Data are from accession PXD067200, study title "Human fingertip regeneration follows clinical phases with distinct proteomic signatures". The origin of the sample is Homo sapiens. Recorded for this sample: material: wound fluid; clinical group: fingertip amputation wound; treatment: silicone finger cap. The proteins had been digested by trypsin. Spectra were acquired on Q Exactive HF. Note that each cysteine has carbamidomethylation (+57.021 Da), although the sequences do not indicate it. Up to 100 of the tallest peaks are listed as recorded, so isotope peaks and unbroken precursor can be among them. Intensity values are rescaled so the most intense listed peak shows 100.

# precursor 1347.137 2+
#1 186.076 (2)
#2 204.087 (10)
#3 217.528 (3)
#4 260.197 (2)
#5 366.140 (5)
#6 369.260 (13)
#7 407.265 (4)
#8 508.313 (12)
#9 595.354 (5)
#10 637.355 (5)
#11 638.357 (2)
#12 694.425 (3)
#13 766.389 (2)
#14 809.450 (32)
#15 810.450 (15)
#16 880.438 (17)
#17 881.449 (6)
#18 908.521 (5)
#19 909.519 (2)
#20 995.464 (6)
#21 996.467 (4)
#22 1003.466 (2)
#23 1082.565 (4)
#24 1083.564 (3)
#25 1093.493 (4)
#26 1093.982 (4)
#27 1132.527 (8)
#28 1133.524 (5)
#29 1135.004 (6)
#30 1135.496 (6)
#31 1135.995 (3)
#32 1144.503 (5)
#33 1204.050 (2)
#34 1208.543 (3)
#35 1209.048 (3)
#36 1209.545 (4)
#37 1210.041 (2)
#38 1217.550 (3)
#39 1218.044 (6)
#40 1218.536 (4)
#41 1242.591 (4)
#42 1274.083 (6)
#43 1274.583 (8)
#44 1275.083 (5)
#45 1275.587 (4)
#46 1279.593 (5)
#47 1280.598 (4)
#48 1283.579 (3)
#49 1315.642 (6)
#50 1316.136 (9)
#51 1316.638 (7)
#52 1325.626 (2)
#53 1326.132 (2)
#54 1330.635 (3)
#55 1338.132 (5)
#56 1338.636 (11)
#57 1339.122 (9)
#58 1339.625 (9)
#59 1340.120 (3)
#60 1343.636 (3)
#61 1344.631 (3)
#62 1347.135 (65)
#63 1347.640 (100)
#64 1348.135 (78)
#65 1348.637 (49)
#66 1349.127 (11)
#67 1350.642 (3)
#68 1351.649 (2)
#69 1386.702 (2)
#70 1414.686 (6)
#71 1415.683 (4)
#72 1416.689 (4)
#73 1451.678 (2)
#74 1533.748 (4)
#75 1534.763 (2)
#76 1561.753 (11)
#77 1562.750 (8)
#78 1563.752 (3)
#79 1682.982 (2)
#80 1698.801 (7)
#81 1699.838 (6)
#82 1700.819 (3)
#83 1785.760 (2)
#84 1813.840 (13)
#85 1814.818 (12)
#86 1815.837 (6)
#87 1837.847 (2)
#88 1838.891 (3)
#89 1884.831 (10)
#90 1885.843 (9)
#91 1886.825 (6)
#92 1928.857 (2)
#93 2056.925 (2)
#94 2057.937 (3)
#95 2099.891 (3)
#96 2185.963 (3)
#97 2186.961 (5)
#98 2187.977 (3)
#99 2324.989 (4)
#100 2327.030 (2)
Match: unidentified
Observed mass: 2692.259 Da